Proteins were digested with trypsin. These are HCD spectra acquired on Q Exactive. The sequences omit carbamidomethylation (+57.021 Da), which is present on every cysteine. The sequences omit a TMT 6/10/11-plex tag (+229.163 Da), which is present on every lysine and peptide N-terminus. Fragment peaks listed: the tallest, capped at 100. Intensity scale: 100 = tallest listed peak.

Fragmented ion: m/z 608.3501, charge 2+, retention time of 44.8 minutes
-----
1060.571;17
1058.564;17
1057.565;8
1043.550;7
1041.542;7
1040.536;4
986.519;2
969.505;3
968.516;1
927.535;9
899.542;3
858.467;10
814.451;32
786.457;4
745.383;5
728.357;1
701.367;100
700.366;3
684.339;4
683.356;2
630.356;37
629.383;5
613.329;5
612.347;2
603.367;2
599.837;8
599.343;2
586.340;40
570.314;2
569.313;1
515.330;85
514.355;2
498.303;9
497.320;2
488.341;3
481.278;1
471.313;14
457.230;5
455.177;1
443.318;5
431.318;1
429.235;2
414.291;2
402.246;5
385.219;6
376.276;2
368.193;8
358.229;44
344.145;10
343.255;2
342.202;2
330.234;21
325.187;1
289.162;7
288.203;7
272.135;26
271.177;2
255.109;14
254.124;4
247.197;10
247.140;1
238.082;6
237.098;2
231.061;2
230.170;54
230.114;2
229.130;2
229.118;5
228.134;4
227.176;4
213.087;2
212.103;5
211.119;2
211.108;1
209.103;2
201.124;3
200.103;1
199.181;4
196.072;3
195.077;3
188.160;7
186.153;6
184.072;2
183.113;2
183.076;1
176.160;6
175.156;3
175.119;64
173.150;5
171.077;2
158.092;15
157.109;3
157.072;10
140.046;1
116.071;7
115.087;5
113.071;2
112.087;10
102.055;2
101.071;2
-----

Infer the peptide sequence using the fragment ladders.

Neutral mass 1214.686 Da (precursor m/z 608.3501, 2+).

y series, read from the C-terminus, starting from water plus a proton (19.018):
y1 175.119: +156.101 = R
y2 289.162: +114.043 = N
y3 402.246: +113.084 = L/I
y4 515.330: +113.084 = L/I
y5 630.356: +115.026 = D
y6 745.383: +115.027 = D
y7 858.467: +113.084 = L/I
The whole peptide (MH+) lies 357.23 above the last y ion, matching Q with the terminal +229.16

Here is the b series, read from the N-terminus and starting from a proton (1.007):
b1 358.229: +357.222 = Q with the terminal +229.16
b2 471.313: +113.084 = L/I
b3 586.340: +115.027 = D
b4 701.367: +115.027 = D
b5 814.451: +113.084 = L/I
b6 927.535: +113.084 = L/I
MH+ minus water minus the last b ion: 270.15 = a gap (could be N + R, in either order)

Peptide matched to the spectrum: QLDDLLNR, computed mass 1214.682 Da. Note that the steps do not separate L from I.

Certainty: 0.99
Peak assignments: 701.367 [b4], 515.330 [y4], 175.119 [y1], 230.170 [tag ion], 358.229 [b1], 586.340 [b3], 630.356 [y5], 814.451 [b5], 272.135 [y2-NH3], 330.234 [a1], 158.092 [y1-NH3], 471.313 [b2], 112.087 [imm(R-NH3)], 344.145 [internal LDD], 858.467 [y7], 498.303 [y4-NH3], 927.535 [b6], 599.837 [precursor-NH3++], 289.162 [y2], 385.219 [y3-NH3], 402.246 [y3], 229.118 [internal LD], 613.329 [y5-NH3], 457.230 [internal LDDL], 745.383 [y6], 443.318 [a2], 199.181 [internal LL-CO], 227.176 [internal LL], 786.457 [a5], 228.134 [internal LN], 684.339 [b4-NH3], 201.124 [internal LD-CO], 157.109 [y1-H2O], 899.542 [a6], 342.202 [internal DLL], 231.061 [internal DD], 101.071 [imm(Q)], 683.356 [b4-H2O], 612.347 [y5-H2O], 599.343 [precursor-H2O++], 497.320 [y4-H2O], 728.357 [y6-NH3], 569.313 [b3-NH3]